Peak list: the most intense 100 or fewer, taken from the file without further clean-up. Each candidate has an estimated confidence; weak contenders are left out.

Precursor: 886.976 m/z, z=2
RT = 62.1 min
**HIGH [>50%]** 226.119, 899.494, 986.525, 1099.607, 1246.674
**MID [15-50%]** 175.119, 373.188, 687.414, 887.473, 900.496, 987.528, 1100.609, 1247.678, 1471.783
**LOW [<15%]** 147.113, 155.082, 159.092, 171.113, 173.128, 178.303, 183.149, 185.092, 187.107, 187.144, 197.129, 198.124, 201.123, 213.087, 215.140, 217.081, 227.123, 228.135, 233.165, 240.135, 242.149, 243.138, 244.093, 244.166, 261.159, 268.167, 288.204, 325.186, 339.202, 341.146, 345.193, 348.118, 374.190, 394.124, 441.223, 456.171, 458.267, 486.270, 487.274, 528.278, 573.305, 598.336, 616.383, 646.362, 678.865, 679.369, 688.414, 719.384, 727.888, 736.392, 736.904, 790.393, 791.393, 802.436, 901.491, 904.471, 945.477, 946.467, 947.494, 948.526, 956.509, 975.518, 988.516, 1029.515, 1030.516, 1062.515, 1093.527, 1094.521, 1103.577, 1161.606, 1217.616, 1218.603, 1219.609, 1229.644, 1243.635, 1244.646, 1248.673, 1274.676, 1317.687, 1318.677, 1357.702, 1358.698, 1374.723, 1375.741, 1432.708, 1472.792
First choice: LGMPQFLSPDAQSLLR
Conf.: 99%
Also possible: none
Elemental formula: C79H129N21O23S
Theoretical neutral mass: 1771.9291 Da
Matched intensity: 71%
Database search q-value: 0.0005
Measured neutral mass: 1771.937 Da
Order not shown by the fragments: L1-G2, Q12-L14
Annotation: 171.11: b(2)+, 173.13: int(LS-CO), 175.12: y(1)+, 185.09: int(SP), 198.12: int(PQ-CO), 201.12: int(LS), 213.09: int(PD), 226.12: int(PQ), 227.12: int(PQ) iso1, 233.17: int(FL-CO), 261.16: int(FL), 288.20: y(2)+, 373.19: int(PQF), 374.19: int(PQF) iso1, 486.27: int(PQFL), 487.27: int(PQFL) iso1, 573.31: int(PQFLS), 616.38: y(5)+, 678.87: y(12)-H2O++, 679.37: y(12)-H2O++ iso1, 687.41: y(6)+, 688.41: y(6)+ iso1, 727.89: y(13)-NH3++, 736.39: y(13)++, 802.44: y(7)+, 899.49: y(8)+, 900.50: y(8)+ iso1, 986.53: y(9)+, 987.53: y(9)+ iso1, 1099.61: y(10)+, 1100.61: y(10)+ iso1, 1229.64: y(11)-NH3+, 1246.67: y(11)+, 1247.68: y(11)+ iso1, 1248.67: y(11)+ iso2, 1357.70: y(12)-NH3+, 1358.70: y(12)-NH3+ iso1, 1374.72: y(12)+, 1471.78: y(13)+, 1472.79: y(13)+ iso1

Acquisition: Enzyme used for proteolysis: trypsin. Mass spectrometer used: Orbitrap Fusion Lumos.